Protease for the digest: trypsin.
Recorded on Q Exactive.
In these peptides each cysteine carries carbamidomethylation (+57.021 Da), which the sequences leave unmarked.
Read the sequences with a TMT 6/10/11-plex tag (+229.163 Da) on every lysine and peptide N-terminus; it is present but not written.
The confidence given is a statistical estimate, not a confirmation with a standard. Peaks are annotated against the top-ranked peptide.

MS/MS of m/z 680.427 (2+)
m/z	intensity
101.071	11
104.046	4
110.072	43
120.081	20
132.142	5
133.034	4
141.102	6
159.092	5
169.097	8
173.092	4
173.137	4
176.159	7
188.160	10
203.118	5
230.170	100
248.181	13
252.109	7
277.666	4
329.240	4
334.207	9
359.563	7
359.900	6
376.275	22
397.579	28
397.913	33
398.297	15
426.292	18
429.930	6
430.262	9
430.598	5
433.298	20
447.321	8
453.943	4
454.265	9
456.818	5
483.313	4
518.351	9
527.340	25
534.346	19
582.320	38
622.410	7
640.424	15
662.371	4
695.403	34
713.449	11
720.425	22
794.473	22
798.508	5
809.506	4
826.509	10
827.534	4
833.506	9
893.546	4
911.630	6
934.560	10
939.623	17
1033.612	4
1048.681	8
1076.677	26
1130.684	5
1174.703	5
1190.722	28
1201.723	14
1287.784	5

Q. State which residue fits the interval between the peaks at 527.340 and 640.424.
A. Difference 113.084, in line with leucine or isoleucine (L/I) (residue mass 113.084).

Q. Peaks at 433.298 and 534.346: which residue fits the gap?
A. The interval measures 101.048 and matches threonine (T), residue mass 101.048.

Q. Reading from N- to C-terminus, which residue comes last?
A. Lysine (K)

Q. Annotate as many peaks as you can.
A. imm. W 159.092, cleaved tag 230.170, y1 376.275, a2 398.297, b2 426.292, y2 433.298, b3 527.340, y3 534.346, b4-H2O 622.410, b4 640.424, y4 720.425, a5 798.508, b5 826.509, y5 833.506, y6 934.560

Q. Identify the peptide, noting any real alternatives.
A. PVTLWTGK, 99%

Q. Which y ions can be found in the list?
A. y1, y2, y3, y4, y5 and y6.

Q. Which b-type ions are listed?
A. b2, b3, b4 and b5.

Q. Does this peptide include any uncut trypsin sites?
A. None were missed.

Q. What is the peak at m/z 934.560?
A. The peak at m/z 934.560 comes from y6, that is, the last 6 residues (TLWTGK), charge 1+.